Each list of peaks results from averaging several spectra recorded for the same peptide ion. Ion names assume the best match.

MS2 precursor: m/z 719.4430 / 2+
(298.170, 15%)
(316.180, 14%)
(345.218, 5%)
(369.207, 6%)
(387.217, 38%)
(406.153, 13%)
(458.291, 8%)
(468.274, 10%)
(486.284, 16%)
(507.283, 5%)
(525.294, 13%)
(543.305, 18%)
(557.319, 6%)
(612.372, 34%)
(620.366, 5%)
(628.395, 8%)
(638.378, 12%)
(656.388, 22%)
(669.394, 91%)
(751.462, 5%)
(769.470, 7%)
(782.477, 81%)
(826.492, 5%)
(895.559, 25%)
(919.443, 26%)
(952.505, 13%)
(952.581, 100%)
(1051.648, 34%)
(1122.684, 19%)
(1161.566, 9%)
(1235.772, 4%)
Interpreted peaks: 345.218 y3; 612.372 y6; 669.394 y7; 782.477 y8; 895.559 y9; 952.581 y10; 1051.648 y11; 1122.684 y12; 1235.772 y13; 316.180 b3; 387.217 b4; 486.284 b5; 543.305 b6; 656.388 b7; 769.470 b8; 826.492 b9; 298.170 b3-H2O; 369.207 b4-H2O; 468.274 b5-H2O; 525.294 b6-H2O; 638.378 b7-H2O; 751.462 b8-H2O; 458.291 a5; 628.395 a7
Candidates, best first: {"TTLAVGIIGPGLIGR": 0.99}
Modified residues: none; Formula: C65H116N18O18; Calculated mass: 1436.8715 Da; Species: Zea mays

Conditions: Sample source (organism): Zea mays. Frag. method: CID.